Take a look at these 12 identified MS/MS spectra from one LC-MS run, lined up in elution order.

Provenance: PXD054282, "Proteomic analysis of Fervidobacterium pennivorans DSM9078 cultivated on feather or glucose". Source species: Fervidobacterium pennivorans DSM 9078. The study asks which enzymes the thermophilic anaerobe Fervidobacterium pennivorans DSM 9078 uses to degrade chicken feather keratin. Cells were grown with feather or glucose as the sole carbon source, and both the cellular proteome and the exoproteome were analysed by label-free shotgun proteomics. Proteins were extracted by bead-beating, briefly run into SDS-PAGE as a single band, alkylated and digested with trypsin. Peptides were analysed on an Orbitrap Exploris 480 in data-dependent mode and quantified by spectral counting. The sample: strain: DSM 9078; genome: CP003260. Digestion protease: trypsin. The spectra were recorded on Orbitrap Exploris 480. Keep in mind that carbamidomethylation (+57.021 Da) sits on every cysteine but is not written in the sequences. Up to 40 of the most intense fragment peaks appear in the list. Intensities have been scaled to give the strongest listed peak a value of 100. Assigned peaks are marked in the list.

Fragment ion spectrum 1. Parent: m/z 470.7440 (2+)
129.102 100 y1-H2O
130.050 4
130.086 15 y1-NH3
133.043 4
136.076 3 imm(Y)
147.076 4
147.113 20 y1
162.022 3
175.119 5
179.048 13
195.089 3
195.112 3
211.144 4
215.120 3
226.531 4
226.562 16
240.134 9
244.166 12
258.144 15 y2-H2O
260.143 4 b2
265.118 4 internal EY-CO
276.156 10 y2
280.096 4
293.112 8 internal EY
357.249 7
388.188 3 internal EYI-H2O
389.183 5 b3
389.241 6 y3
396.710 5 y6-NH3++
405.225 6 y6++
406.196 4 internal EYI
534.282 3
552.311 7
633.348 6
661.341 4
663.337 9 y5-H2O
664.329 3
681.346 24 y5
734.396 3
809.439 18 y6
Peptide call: MKEYIEK
Estimated probability: 99%
PTMs: none; Precursor error: -0.1 ppm; Bond coverage: 6 of 6

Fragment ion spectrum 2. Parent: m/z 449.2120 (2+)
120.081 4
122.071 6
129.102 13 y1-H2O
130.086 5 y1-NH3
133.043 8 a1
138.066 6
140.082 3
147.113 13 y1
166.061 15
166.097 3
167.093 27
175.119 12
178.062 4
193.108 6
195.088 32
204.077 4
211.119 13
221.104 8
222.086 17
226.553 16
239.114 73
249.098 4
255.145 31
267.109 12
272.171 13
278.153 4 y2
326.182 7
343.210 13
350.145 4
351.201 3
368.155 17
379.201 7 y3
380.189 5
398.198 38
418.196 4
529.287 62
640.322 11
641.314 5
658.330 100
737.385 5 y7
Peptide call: CGTTVTMK
Estimated probability: 90%
PTMs: only the fixed ones; Precursor error: -0.1 ppm; Bond coverage: 4 of 7
Another precursor seems to contribute: THEWAPR (2+, m/z 448.72): y1 = 175.119, b2 = 239.114, y2 = 272.171, y3 = 343.210, b3 = 368.155, y4 = 529.287, y5 = 658.330

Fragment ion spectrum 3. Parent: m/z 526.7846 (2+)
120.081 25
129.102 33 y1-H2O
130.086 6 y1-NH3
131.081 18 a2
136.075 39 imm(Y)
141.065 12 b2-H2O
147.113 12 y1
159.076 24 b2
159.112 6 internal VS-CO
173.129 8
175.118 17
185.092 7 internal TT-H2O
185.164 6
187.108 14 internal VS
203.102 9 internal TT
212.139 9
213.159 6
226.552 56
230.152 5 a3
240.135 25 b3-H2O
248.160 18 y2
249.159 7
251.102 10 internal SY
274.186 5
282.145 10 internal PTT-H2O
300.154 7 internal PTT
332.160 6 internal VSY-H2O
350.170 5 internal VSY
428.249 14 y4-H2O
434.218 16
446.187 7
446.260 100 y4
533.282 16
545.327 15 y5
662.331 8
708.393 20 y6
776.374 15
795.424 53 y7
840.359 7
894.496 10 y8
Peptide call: GTVSYVPTTK
Estimated probability: 99%
PTMs: none; Precursor error: -0.3 ppm; Bond coverage: 7 of 9

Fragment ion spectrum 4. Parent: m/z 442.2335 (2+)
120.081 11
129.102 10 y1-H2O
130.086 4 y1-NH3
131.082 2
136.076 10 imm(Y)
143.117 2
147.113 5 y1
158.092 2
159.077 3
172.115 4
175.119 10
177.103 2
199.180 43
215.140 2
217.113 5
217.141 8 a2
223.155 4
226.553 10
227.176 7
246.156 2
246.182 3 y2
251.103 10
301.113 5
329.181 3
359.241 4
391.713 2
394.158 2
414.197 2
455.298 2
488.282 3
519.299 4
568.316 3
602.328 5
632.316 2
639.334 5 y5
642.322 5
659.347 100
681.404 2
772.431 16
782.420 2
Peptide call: MIYTEVK
Estimated probability: 85%
PTMs: none; Precursor error: +0.4 ppm; Bond coverage: 3 of 6

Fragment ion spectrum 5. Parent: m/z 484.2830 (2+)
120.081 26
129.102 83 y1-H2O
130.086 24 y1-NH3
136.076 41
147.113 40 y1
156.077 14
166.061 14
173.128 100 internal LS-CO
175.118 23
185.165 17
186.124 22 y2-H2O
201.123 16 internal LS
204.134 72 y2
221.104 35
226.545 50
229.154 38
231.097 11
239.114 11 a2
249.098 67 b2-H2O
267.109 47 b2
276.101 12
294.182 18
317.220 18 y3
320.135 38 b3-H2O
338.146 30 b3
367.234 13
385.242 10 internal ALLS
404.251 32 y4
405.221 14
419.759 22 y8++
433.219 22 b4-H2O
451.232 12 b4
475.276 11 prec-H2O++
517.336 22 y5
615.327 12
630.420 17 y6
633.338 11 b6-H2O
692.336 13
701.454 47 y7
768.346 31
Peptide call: EHALLSIGK
Estimated probability: 99%
PTMs: none; Precursor error: +1.7 ppm; Bond coverage: 8 of 8

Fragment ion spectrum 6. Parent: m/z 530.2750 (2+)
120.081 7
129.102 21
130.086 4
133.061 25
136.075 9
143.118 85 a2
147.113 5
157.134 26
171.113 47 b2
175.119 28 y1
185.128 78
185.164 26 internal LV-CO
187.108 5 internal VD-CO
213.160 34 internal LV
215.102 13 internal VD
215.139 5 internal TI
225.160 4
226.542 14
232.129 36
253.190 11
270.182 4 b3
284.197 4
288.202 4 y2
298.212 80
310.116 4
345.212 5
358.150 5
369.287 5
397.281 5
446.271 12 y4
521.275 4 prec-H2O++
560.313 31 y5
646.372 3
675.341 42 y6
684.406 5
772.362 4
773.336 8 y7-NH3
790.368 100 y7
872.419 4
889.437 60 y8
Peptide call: GLVDDNGTIR
Estimated probability: 99%
PTMs: none; Precursor error: -0.2 ppm; Bond coverage: 7 of 9

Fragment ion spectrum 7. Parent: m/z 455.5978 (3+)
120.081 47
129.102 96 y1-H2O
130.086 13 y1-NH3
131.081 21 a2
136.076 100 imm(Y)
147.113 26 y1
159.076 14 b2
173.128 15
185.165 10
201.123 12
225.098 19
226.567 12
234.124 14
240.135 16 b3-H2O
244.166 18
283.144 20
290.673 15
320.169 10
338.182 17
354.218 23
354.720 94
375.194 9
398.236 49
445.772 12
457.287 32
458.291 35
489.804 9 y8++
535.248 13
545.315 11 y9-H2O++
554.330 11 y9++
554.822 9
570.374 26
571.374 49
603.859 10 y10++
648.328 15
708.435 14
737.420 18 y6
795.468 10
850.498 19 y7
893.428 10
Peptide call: GTVEKIGEYLKK
Estimated probability: 99%
PTMs: none; Precursor error: +0.3 ppm; Bond coverage: 6 of 11

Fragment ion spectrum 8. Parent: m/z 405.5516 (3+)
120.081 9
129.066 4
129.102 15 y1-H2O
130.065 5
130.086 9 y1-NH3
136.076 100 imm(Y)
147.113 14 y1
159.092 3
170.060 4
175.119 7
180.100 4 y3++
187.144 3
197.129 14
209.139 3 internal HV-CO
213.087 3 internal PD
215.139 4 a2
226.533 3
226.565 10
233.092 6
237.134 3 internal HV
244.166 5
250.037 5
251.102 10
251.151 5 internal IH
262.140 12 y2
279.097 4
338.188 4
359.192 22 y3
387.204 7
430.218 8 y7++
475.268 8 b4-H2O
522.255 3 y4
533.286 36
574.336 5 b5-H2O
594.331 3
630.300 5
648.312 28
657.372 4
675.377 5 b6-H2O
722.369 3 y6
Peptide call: EIIHVTYPDK
Estimated probability: 99%
PTMs: none; Precursor error: -1.1 ppm; Bond coverage: 6 of 9

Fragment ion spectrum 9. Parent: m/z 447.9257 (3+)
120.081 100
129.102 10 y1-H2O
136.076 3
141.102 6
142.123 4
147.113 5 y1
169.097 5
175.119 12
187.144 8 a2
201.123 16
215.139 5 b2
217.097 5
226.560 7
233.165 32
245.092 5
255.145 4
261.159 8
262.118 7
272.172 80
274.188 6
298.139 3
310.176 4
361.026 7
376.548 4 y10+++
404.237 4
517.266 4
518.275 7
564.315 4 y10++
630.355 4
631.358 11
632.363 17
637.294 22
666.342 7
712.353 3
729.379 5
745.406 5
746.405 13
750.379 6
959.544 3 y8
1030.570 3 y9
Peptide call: LTPAELEALKEK
Estimated probability: 90%
PTMs: none; Precursor error: +0.1 ppm; Bond coverage: 4 of 11

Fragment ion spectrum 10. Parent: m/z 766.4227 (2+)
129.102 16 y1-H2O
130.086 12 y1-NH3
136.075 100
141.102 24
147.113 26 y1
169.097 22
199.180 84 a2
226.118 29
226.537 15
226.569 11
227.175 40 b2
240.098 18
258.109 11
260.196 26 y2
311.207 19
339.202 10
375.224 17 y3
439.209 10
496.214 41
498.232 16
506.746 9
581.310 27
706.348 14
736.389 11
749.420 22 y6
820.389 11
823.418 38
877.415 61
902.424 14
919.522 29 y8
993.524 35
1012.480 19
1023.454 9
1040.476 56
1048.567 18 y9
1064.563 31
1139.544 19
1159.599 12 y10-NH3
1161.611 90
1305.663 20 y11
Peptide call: LIEQEGINFIDLK
Estimated probability: 99%
PTMs: none; Precursor error: +1.0 ppm; Bond coverage: 7 of 12

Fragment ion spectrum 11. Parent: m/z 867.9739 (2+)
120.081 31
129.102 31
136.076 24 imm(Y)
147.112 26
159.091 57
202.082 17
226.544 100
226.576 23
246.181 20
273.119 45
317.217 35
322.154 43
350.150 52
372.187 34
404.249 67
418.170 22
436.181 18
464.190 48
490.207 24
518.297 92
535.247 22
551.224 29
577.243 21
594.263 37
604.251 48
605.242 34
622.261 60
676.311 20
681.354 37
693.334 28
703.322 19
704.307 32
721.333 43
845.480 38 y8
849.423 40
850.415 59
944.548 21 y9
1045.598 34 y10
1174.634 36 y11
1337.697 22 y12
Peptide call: LGINYETVSLLVGNSR
Estimated probability: 90%
PTMs: none; Precursor error: +1.2 ppm; Bond coverage: 5 of 15

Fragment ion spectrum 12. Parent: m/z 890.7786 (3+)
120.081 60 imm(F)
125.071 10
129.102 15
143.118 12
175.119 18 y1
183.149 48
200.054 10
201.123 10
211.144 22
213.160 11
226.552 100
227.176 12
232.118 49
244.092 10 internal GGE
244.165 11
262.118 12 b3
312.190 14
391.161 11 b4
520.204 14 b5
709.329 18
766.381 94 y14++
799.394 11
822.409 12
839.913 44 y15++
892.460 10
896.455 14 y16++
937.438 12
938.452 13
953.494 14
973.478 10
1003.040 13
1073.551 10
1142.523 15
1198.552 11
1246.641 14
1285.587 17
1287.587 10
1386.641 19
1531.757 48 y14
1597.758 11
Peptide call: FGGEEFVLLFPSTGEEEAKTVVER
Estimated probability: 90%
PTMs: none; Precursor error: -3.2 ppm; Bond coverage: 7 of 23